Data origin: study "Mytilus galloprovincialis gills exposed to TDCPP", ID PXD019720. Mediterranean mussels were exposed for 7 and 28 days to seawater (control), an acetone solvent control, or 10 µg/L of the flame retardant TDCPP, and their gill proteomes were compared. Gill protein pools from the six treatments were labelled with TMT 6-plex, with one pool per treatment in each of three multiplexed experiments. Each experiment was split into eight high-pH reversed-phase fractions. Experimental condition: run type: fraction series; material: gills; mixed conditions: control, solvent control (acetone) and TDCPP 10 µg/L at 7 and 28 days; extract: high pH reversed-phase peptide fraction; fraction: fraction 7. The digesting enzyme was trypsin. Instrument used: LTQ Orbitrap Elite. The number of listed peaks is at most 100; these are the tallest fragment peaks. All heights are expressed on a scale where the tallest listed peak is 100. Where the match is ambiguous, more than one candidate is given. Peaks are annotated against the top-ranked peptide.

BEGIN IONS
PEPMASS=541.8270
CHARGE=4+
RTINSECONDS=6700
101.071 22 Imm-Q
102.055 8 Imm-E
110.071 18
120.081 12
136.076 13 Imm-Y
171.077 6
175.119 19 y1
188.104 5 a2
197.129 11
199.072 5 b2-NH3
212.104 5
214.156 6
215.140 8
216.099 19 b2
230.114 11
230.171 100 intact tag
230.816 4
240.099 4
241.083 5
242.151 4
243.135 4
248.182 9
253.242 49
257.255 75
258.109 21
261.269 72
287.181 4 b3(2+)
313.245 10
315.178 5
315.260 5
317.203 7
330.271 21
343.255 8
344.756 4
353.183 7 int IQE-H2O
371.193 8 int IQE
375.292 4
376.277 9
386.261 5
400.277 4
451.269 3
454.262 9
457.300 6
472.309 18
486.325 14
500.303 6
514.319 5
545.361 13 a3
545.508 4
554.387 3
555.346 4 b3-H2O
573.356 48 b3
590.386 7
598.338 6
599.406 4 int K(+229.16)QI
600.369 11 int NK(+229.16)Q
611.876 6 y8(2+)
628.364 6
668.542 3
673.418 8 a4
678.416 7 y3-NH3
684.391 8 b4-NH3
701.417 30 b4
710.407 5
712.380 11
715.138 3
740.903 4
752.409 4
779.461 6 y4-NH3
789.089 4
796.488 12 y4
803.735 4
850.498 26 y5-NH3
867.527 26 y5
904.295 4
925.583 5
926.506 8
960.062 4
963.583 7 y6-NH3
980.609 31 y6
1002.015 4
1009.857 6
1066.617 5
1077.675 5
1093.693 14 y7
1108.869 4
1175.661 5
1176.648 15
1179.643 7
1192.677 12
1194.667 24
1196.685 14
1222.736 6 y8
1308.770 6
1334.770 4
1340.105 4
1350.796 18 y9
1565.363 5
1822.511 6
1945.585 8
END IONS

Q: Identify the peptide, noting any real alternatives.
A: TNK(+229.16)QIQEIIATYK(+229.16)R - firm, 99%

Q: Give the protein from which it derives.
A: Annexin (MGAL_10B077023, A0A8B6BQQ0), residues 28 to 41.

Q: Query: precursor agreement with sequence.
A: Theory gives m/z 541.8268; the error is then +0.4 ppm.